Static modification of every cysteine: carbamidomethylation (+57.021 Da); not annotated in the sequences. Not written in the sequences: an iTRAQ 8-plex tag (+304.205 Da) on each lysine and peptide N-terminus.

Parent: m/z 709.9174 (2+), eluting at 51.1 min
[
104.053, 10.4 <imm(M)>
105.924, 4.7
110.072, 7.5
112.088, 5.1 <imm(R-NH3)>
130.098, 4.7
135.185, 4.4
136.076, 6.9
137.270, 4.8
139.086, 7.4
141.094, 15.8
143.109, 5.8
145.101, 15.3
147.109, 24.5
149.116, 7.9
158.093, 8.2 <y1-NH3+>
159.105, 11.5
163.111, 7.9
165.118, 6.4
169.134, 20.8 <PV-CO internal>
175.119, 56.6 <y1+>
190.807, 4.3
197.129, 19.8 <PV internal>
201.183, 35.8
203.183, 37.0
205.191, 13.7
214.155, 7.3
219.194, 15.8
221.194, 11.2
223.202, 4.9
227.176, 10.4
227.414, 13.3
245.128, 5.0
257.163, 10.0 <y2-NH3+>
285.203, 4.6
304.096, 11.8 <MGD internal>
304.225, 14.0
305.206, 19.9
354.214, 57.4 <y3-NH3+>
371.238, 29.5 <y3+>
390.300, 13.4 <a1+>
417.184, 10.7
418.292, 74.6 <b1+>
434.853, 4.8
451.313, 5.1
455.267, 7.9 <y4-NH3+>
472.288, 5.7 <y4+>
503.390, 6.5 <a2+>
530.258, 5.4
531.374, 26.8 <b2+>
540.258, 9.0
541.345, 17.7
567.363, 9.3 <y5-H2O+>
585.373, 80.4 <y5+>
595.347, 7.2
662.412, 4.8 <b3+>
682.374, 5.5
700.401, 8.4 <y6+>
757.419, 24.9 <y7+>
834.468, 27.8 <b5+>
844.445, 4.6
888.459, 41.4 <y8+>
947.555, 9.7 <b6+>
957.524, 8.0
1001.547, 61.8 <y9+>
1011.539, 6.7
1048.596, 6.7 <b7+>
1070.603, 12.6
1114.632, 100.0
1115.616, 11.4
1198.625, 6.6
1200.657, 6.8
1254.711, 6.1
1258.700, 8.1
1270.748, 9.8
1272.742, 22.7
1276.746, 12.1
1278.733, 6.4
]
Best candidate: LLMGDLTPVR
Confidence in the match: 99%
Mods: only the fixed ones | Molecular formula: C56[13C]7H111N16[15N]O17S | Theoretical neutral mass: 1417.8270 Da | Mass error: -4.7 ppm | Intensity explained: 51% | Bond coverage: 8 of 9 | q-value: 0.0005 | Precursor neutral mass: 1417.820 Da

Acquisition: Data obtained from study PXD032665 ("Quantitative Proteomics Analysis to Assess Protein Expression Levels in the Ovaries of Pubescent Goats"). The sample analysed here came from Capra hircus. Conditions of this sample: strain: Anhui white goat; material: ovary; itraq mix: prepubertal and pubertal ovaries. The digest was prepared with trypsin. Run on Q Exactive HF.